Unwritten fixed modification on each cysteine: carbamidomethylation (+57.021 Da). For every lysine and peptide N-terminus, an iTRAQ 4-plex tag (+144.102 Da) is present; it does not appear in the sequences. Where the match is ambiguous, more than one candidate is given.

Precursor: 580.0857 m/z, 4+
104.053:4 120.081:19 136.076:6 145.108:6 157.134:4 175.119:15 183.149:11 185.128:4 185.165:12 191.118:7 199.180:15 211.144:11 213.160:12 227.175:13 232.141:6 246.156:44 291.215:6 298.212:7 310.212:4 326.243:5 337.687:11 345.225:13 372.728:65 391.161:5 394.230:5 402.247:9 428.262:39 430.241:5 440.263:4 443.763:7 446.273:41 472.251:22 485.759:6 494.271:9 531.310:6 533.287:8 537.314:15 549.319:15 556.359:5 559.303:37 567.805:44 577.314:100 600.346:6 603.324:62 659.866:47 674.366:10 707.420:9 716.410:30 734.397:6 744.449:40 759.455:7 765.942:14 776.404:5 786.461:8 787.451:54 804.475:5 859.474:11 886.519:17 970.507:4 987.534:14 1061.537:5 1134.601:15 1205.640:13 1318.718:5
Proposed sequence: SITMPLVLLAFQDKPEAR
ID confidence: 99%
Explained intensity: 87% | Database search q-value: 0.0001 | Protein match: Serine (or cysteine) peptidase inhibitor, clade A (alpha-1 antiproteinase, antitrypsin), member 16 (Serpina16, D3Z660) | Residues: 73-90 | Specificity: one end was not made by the enzyme | Order taken from the database: P15-E16
Annotated peaks: 577.31 -> b4 | 372.73 -> y5²⁺ | 603.32 -> y9²⁺ | 787.45 -> b6 | 659.87 -> y10²⁺ | 246.16 -> y2 | 567.81 -> y8²⁺ | 446.27 -> b3 | 744.45 -> y5 | 428.26 -> b3-H2O | 559.30 -> b4-H2O | 716.41 -> y11²⁺ | 472.25 -> y4 | 120.08 -> imm F | 886.52 -> b7 | 175.12 -> y1 | 199.18 -> int LL-CO | 1134.60 -> y8 | 549.32 -> a4 | 765.94 -> y12²⁺ | 987.53 -> y7 | 1205.64 -> y9 | 345.23 -> b2 | 227.18 -> int LL | 213.16 -> int LV | 185.17 -> int LV-CO | 859.47 -> y6 | 211.14 -> int PL | 183.15 -> int PL-CO | 674.37 -> b5 | 494.27 -> y7²⁺ | 759.46 -> a6 | 298.21 -> int LLA | 232.14 -> b1 | 485.76 -> y7-NH3²⁺ | 145.11 -> intact tag | 326.24 -> int LVL | 1318.72 -> y10 | 391.16 -> int FQD | 430.24 -> y6²⁺ | 104.05 -> imm M | 970.51 -> y7-NH3 | 310.21 -> int PLV | 185.13 -> int LA | 157.13 -> int LA-CO

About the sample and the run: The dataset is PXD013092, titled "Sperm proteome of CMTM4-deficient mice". Sampled organism(s): Mus musculus. The sample: material: sperm; itraq mix: Cmtm4 knockout and wild type. Cleavage enzyme: trypsin. Instrument | Q Exactive.